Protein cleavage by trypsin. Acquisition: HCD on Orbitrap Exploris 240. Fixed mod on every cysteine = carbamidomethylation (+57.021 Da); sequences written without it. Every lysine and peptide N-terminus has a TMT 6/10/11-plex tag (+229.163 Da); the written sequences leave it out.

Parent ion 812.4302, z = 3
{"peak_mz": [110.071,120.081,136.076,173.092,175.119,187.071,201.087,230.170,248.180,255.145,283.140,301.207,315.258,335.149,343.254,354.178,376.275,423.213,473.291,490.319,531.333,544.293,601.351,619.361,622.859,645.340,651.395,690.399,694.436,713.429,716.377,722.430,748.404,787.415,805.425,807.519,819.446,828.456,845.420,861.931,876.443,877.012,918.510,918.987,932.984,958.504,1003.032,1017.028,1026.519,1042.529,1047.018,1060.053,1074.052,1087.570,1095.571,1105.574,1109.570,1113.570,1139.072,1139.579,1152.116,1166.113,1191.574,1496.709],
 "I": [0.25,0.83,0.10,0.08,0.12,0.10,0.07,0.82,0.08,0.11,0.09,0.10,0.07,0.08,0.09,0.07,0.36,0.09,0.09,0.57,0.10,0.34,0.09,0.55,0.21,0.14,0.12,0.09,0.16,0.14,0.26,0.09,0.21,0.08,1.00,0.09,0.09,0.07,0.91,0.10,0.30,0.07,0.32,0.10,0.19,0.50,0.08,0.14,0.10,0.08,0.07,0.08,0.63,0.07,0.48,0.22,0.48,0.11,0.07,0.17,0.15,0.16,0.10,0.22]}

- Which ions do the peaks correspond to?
  y1 +R	175.119
y6	713.429
y7 +D	828.456
y10²⁺ +LFR	622.859
y17²⁺	1047.018
b1 +L	343.254
b2 +F	490.319
b3 +E	619.361
b4 +A	690.399
b5 +E	819.446
b8 +EQD	1191.574
b12²⁺	861.931
y2-NH3	255.145
b3-H2O	601.351
b16-NH3²⁺	1074.052
a1	315.258
immonium F	120.081
whole tag	230.170

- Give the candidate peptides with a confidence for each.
  LFEAEEQDLFRDIQSLPR [high, 99%]
Further peaks fit a co-eluting peptide: AQDTAELFFEDVRLPANALLGEENK (4+, m/z 812.94): y1 376.275, b3 544.293, b4 645.340, b5 716.377, y4 748.404, y5 805.425, b6 845.420, y6 918.510, b7 958.504, b8 1105.574, b11 1496.709